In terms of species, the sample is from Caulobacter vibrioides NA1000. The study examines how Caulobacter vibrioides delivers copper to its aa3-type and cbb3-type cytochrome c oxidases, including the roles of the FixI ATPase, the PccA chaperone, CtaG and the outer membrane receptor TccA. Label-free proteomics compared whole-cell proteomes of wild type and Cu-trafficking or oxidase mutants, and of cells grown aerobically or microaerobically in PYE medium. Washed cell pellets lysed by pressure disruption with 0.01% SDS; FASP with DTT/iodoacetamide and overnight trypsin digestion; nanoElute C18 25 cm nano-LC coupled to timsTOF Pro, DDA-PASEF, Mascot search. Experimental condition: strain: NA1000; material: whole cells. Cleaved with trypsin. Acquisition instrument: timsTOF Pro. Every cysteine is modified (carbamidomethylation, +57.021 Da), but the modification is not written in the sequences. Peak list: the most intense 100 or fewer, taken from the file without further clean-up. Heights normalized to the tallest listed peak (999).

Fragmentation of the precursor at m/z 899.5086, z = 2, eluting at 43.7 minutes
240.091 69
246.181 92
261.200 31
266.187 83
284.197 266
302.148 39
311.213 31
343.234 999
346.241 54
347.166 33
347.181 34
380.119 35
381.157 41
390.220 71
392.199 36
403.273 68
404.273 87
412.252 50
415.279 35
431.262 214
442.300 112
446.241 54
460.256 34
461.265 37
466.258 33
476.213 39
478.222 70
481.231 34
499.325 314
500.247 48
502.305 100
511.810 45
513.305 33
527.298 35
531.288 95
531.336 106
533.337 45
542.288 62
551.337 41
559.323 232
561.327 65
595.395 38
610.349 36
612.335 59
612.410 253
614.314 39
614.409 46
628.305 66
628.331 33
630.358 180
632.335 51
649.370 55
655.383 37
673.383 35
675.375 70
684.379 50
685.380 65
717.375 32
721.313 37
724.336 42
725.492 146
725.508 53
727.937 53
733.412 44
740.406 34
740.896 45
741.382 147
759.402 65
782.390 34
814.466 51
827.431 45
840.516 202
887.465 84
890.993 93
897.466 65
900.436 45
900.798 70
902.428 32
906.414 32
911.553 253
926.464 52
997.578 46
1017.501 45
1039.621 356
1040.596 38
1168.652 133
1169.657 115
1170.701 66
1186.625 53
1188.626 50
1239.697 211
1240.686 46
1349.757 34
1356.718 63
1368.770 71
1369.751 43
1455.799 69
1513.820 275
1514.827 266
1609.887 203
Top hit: AVLFQAEQADLLGVPVK (0.99)
Formula: C83H136N20O24 | Calculated mass: 1797.0036 Da | Matched intensity: 60% | Bonds covered: 14 of 16 | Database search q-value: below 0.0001 | Source protein: GntR-family transcriptional regulator (CCNA_00454, A0A0H3C5X5) | Taxon: Caulobacter vibrioides | Measured neutral mass: 1797.003 Da | Residues whose order the peaks leave open: A1-V2, V16-K17
What each peak is:
- y2+, 246.181
- y3+, 343.234
- y4+, 442.300
- y5+, 499.325
- y6+, 612.410
- y7+, 725.492
- y8+, 840.516
- y9+, 911.553
- y10+, 1039.621
- y11+, 1168.652
- y12+, 1239.697
- y13++, 684.379
- y15++, 814.466
- b3+, 284.197
- b4+, 431.262
- b5+, 559.323
- b6+, 630.358
- b7+, 759.402
- b8+, 887.465
- b11+, 1186.625
- b13+, 1356.718
- b14+, 1455.799
- y8-NH3++, 412.252
- y13-H2O+, 1349.757
- y13-H2O++, 675.375
- y15-H2O+, 1609.887
- b3-H2O+, 266.187
- b5-NH3+, 542.288
- b7-H2O+, 741.382
- a4+, 403.273
- prec-NH3++, 890.993
- internal LFQA, 460.256
- internal FQAE, 476.213
- y11+ isotope, 1169.657